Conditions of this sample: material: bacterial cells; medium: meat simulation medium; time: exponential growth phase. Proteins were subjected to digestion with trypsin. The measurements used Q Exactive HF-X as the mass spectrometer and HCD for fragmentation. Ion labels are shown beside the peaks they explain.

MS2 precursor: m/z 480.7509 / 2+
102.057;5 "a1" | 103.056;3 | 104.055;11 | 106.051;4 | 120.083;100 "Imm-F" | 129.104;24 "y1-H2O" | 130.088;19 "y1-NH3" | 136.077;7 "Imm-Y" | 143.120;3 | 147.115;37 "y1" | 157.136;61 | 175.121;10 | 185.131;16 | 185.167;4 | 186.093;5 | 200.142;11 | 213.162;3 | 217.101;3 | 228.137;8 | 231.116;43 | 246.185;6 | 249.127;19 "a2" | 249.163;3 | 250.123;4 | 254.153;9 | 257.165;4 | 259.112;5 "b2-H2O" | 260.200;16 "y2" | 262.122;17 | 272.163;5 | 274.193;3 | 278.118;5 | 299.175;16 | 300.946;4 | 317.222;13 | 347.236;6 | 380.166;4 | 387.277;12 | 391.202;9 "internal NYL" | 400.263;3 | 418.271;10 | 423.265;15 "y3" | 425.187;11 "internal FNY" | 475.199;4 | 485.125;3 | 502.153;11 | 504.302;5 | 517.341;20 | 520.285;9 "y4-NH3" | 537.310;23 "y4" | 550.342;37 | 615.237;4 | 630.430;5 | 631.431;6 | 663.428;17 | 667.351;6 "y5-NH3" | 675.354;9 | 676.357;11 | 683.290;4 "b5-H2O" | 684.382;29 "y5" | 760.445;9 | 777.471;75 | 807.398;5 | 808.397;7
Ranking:
#1 EFFNYLK (99%)
Formula: C48H65N9O12
Cleavages seen: 5 of 6
Further peaks fit a co-eluting peptide: AINLYIVR (2+), giving y1 175.12, b2 185.13, y2 274.19, b3 299.18, y3 387.28, y4 550.34, y5 663.43, y6 777.47